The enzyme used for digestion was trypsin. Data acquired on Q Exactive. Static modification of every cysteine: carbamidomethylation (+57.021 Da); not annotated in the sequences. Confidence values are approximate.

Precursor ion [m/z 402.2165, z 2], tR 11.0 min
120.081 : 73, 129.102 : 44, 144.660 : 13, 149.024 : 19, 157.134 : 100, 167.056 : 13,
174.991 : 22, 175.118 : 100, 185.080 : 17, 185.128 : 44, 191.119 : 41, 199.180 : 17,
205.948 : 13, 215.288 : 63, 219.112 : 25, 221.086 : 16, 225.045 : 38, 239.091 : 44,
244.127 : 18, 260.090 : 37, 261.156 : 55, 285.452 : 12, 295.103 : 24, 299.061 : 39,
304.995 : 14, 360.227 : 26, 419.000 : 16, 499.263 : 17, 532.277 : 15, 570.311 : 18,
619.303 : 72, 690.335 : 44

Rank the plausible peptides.
LASGDVNK (confident)

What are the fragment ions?
129.102  y1-H2O
157.134  a2
185.128  b2
244.127  y2-NH3
260.090  int(SGD)
261.156  y2
360.227  y3
532.277  y5
619.303  y6
690.335  y7

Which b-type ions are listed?
b2.

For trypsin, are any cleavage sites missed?
No.